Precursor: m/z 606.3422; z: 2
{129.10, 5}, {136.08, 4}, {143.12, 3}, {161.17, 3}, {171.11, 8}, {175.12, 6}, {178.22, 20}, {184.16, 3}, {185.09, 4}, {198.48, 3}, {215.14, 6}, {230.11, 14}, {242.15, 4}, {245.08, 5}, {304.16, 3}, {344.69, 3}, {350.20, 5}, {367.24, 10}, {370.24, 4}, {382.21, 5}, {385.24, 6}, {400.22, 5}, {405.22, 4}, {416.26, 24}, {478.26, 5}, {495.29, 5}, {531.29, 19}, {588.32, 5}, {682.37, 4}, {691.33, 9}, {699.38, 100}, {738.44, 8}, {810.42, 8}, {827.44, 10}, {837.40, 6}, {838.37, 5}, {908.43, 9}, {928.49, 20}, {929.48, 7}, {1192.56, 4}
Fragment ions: 175.12 is y1+, 416.26 is y4+, 531.29 is y5+, 699.38 is y7+, 350.20 is y7++, 827.44 is y8+, 928.49 is y9+, 171.11 is b2+, 385.24 is b4+, 810.42 is y8-NH3+, 367.24 is b4-H2O+, 495.29 is b5-H2O+, 143.12 is a2+, 215.14 is int IT, 230.11 is int TQ, 242.15 is int GIA, 400.22 is int GITQ
Proposed peptide: LGITQPAN(deam)GIAR, probability 99%
Formula: C52H90N16O17
Calculated mass: 1210.6670 Da
Explained intensity: 66%
Backbone bonds with an ion: 7 of 11
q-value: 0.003
Measured neutral mass: 1210.670 Da
Order not fixed by the main ion series: L1-G2, P6-A7, G9-A11

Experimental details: Sampled organism(s): Pyropia haitanensis. The sample: material: thalli; treatment: desiccation to 5% relative water content. Protease used: trypsin. Run on Orbitrap Fusion Lumos, fragmented with HCD.